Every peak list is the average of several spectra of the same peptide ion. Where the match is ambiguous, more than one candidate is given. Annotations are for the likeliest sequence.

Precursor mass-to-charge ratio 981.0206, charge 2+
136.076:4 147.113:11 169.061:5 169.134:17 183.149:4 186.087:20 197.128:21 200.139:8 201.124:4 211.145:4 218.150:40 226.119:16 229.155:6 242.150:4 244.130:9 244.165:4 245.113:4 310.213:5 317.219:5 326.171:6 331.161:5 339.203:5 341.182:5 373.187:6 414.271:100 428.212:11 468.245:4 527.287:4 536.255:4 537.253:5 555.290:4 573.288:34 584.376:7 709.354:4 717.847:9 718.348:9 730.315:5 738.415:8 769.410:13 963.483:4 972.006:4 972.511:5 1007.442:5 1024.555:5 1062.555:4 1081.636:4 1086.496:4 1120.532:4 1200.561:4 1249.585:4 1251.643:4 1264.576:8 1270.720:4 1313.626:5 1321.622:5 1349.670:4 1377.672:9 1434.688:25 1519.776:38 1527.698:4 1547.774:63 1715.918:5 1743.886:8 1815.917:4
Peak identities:
147.113: y1 +K
218.150: y2 +A
317.219: y3 +V
414.271: y4 +P
584.376: y6 +GI
738.415: y14^2
242.150: b3 +ALG
1007.442: b9
1120.532: b10 +L
1264.576: b12 +SG
1377.672: b13 +I
1434.688: b14 +G
717.847: b14^2
1547.774: b15 +I
1743.886: b17 +PV
200.139: y2-H2O
201.124: y2-NH3
1349.670: a13
1519.776: a15
1715.918: a17
972.006: prec-H2O^2
972.511: prec-NH3^2
169.134: PV-CO internal
183.149: IP-CO internal
197.128: PV internal
211.145: IP internal
310.213: IPV internal
136.076: Y immonium
718.348: b14^2 13C
Sequence: ALGEDSYRDLSGIGIPVAK, 99%
Elemental formula: C86H141N23O29; Calculated monoisotopic mass: 1960.0266 Da; Bonds covered: 11 of 18; Species: Escherichia coli

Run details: The sample was obtained from Escherichia coli. For these spectra the fragmentation method was HCD.